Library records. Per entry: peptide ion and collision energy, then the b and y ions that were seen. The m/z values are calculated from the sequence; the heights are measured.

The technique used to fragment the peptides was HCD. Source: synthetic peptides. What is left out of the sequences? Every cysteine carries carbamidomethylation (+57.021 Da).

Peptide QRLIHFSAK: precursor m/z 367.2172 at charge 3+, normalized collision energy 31
mass=511.335, height=999 <b4>
mass=324.701, height=639 <b5++>
mass=398.251, height=519 <b3>
mass=648.394, height=440 <b5>
mass=452.250, height=380 <y4>
mass=305.182, height=370 <y3>
mass=147.113, height=350 <y1>
mass=285.167, height=310 <b2>
mass=218.150, height=270 <y2>
mass=441.751, height=250 <b7++>
mass=295.158, height=140 <y5++>
mass=589.309, height=80 <y5>
mass=477.269, height=50 <b8++>
mass=199.629, height=20 <b3++>
mass=226.629, height=10 <y4++>
mass=408.242, height=10 <y7++>

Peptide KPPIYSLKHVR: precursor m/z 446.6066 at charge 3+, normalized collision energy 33
mass=605.359, height=999 <y10++>
mass=556.832, height=979 <y9++>
mass=902.521, height=460 <y7>
mass=411.246, height=390 <y3>
mass=451.764, height=250 <y7++>
mass=739.457, height=250 <y6>
mass=175.119, height=240 <y1>
mass=539.341, height=220 <y4>
mass=508.306, height=150 <y8++>
mass=206.127, height=120 <y3++>
mass=274.187, height=100 <y2>
mass=1112.657, height=100 <y9>
mass=652.425, height=90 <y5>
mass=1015.605, height=90 <y8>
mass=226.155, height=80 <b2>
mass=370.232, height=50 <y6++>
mass=799.471, height=40 <b7>
mass=270.174, height=30 <y4++>
mass=326.716, height=20 <y5++>
mass=436.292, height=20 <b4>
mass=686.387, height=20 <b6>
mass=599.355, height=10 <b5>

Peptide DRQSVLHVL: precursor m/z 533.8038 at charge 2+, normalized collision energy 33
mass=699.378, height=999 <b6>
mass=418.722, height=929 <b7++>
mass=836.437, height=170 <b7>
mass=468.257, height=160 <b8++>
mass=586.294, height=150 <b5>
mass=231.170, height=80 <y2>
mass=368.229, height=70 <y3>
mass=476.290, height=30 <y8++>
mass=487.226, height=20 <b4>
mass=272.135, height=10 <b2>
mass=293.651, height=10 <b5++>

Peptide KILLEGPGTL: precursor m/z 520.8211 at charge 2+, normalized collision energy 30
mass=132.102, height=999 <y1>
mass=444.245, height=959 <y5>
mass=355.270, height=619 <b3>
mass=233.150, height=569 <y2>
mass=597.397, height=539 <b5>
mass=909.540, height=509 <b9>
mass=387.224, height=500 <y4>
mass=468.354, height=470 <b4>
mass=808.493, height=420 <b8>
mass=654.419, height=380 <b6>
mass=242.186, height=250 <b2>
mass=455.274, height=240 <b9++>
mass=573.288, height=220 <y6>
mass=686.372, height=170 <y7>
mass=799.456, height=70 <y8>
mass=751.471, height=50 <b7>
mass=290.171, height=40 <y3>
mass=404.750, height=40 <b8++>
mass=376.239, height=30 <b7++>
mass=299.202, height=20 <b5++>
mass=327.713, height=20 <b6++>

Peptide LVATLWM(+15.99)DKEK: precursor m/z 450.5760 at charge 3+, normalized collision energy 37
mass=852.392, height=999 <y6>
mass=602.308, height=915 <b10++>
mass=666.313, height=732 <y5>
mass=213.160, height=633 <b2>
mass=404.250, height=633 <y3>
mass=519.277, height=563 <y4>
mass=147.113, height=380 <y1>
mass=276.155, height=310 <y2>
mass=426.700, height=295 <y6++>
mass=965.476, height=267 <y7>
mass=483.242, height=197 <y7++>
mass=533.766, height=98 <y8++>
mass=537.786, height=42 <b9++>
mass=1066.524, height=42 <y8>
mass=284.197, height=28 <b3>
mass=569.284, height=28 <y9++>

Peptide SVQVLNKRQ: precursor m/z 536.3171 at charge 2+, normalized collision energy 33
mass=885.526, height=999 <y7>
mass=658.399, height=939 <y5>
mass=757.468, height=919 <y6>
mass=443.267, height=809 <y7++>
mass=187.108, height=689 <b2>
mass=315.166, height=689 <b3>
mass=545.315, height=649 <y4>
mass=379.238, height=220 <y6++>
mass=431.272, height=180 <y3>